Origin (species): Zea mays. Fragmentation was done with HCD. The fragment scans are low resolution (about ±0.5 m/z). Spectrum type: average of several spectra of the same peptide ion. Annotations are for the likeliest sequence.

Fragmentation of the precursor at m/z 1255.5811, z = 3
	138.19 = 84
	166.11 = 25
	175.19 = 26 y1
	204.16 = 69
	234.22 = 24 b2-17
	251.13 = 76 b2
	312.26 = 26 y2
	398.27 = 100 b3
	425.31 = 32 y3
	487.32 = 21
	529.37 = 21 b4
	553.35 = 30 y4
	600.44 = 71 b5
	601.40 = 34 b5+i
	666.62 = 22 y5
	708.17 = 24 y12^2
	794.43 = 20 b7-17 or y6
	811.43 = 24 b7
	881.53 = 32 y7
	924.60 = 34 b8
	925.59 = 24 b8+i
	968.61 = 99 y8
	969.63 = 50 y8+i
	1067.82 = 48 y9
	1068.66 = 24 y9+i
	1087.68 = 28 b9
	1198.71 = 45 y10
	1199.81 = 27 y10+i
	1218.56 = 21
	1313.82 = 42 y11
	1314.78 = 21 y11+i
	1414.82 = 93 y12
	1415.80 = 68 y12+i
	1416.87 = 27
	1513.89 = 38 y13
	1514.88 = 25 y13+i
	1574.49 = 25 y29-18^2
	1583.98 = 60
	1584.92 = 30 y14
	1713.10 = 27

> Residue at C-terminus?
R, arginine.

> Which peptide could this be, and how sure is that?
1. IHFMAPNIYC(cam)C(cam)GAGTAADTEAVTDMVSSQLQLHR | 99%

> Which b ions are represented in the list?
b2, b3, b4, b5, b7, b8 and b9.

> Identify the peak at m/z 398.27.
The signal at m/z 398.27 corresponds to b3, namely the first 3 residues (IHF), charge 1+.

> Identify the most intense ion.
Peak m/z 398.27 -> b3: the first 3 residues (IHF), charge 1+.

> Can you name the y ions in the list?
y1, y2, y3, y4, y5, y7, y8, y9, y10, y11, y12, y13 and y14.